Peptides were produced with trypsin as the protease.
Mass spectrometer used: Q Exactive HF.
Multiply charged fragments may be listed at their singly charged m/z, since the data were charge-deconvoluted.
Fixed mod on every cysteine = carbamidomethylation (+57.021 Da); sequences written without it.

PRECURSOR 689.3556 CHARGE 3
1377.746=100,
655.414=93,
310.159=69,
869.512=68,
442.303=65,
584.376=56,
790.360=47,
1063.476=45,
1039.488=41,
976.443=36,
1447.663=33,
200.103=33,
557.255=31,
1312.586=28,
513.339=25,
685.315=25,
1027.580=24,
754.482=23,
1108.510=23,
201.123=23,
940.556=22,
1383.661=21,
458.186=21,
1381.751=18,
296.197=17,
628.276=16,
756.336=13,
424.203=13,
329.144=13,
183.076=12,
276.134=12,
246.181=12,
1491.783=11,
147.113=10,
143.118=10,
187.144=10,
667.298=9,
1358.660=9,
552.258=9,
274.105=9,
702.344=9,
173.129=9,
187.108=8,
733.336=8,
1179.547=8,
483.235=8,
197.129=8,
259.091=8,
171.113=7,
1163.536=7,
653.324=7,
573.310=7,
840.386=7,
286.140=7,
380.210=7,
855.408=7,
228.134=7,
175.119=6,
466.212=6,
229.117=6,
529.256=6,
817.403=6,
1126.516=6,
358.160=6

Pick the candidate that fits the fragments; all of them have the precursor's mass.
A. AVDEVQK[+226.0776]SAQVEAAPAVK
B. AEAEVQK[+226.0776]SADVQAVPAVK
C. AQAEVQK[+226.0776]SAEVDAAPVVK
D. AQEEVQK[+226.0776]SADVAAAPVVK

Answer: D
Tally of matched b and y ions: 4 for A, 5 for B, 7 for C and 19 for D.

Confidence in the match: fairly confident, 90%
Ion assignments: 147.113 = y1, 246.181 = y2, 173.129 = y3++, 442.303 = y4, 513.339 = y5, 584.376 = y6, 655.414 = y7, 754.482 = y8, 869.512 = y9, 1027.580 = y11, 1381.751 = y12, 200.103 = b2, 329.144 = b3, 458.186 = b4, 557.255 = b5, 685.315 = b6, 1039.488 = b7, 1126.516 = b8, 1312.586 = b10, 183.076 = b2-NH3, 667.298 = b6-H2O, 1108.510 = b8-H2O, 1179.547 = b9-H2O, 733.336 = b12-NH3++, 143.118 = int(VA-CO), 171.113 = int(VA), 197.129 = int(PV), 201.123 = int(EV-CO), 228.134 = int(VQ), 229.117 = int(EV), 259.091 = int(EE), 274.105 = int(SAD), 286.140 = int(ADV), 296.197 = int(PVV), 358.160 = int(EEV), 483.235 = int(QK[+226.0776]), 628.276 = int(K[+226.0776]SAD)